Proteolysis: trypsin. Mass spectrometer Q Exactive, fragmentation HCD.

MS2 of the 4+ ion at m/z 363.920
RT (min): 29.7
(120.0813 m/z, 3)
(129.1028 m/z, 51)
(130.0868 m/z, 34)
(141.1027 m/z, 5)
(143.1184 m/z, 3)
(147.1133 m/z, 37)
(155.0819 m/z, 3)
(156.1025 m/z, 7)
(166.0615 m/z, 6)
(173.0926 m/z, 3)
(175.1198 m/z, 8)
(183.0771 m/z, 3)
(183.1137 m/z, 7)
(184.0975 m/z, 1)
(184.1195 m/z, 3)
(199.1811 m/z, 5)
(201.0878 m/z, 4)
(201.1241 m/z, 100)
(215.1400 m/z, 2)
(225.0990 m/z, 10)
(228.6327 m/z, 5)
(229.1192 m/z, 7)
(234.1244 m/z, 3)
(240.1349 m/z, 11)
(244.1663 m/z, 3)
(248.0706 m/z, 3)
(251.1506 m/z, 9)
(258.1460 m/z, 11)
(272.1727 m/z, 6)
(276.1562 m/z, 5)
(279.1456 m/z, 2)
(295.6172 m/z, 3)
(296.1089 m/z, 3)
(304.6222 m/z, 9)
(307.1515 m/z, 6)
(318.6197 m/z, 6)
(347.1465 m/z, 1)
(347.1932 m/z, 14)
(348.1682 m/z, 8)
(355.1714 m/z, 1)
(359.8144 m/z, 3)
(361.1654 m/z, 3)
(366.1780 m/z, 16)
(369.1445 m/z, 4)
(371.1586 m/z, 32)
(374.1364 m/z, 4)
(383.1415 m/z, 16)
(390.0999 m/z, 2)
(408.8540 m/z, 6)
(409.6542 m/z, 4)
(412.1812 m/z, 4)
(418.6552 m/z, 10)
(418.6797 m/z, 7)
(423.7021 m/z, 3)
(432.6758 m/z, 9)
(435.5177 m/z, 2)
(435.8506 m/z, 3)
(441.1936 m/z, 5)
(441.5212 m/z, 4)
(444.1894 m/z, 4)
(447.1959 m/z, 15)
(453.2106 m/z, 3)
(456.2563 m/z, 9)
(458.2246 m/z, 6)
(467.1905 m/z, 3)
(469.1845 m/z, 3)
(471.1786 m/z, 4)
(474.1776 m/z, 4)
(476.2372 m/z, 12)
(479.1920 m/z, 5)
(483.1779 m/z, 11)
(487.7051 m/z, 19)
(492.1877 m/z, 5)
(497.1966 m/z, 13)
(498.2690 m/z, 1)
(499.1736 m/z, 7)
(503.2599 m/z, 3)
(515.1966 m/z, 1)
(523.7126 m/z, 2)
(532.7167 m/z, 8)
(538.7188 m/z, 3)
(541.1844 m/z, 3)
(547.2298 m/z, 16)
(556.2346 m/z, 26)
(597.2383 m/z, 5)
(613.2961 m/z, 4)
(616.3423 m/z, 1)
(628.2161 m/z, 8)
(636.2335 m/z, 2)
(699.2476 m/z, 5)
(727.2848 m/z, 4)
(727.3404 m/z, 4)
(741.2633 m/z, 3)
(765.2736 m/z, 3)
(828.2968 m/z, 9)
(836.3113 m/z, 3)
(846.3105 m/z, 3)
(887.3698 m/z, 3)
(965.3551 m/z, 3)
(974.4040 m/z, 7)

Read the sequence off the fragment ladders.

Neutral mass 1451.651 Da (precursor m/z 363.920, 4+).

y series, C-terminal end first, starting from the mass of water plus a proton (19.018):
y1 147.1133: +128.0955 = K
y2 276.1562: +129.0429 = E
y3 347.1932: +71.0370 = A
y4 476.2372: +129.0440 = E
y5 613.2961: +137.0589 = H
y6 727.3404: +114.0443 = N
y7 887.3698: +160.0294 = C(+57.02)
y8 974.4040: +87.0342 = S
Subtracting the last y ion from MH+: 478.25 = residues not identified by this step

Reading, N- to C-terminus: [gap 478.25]SC[+57.0215]NHEAEK (unresolved stretches are given as masses).

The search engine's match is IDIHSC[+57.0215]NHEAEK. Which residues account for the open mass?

The gap of 478.25 is IDIH, calculated 478.254.
Total: 1451.646 Da calculated, 1451.651 Da from the precursor.

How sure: 0.99
Marked peaks: 129.1028 (y1-H2O); 130.0868 (y1-NH3); 147.1133 (y1); 173.0926 (internal-EA-CO); 183.0771 (internal-EA-H2O); 201.0878 (internal-EA); 201.1241 (a2); 225.0990 (internal-HS); 229.1192 (b2); 240.1349 (b4^2); 248.0706 (internal-SC[+57.0215]); 251.1506 (internal-IH); 258.1460 (y2-H2O); 276.1562 (y2); 307.1515 (y5^2); 347.1932 (y3); 355.1714 (y6-H2O^2); 366.1780 (internal-DIH); 371.1586 (y9^3); 408.8540 (y10^3); 444.1894 (y7^2); 447.1959 (y11^3); 453.2106 (internal-DIHS); 458.2246 (y4-H2O); 467.1905 (internal-HEAE); 476.2372 (y4); 479.1920 (y8-NH3^2); 487.7051 (y8^2); 499.1736 (internal-HSC[+57.0215]N); 541.1844 (internal-C[+57.0215]NHE); 547.2298 (y9-H2O^2); 556.2346 (y9^2); 613.2961 (y5); 727.3404 (y6); 887.3698 (y7); 974.4040 (y8)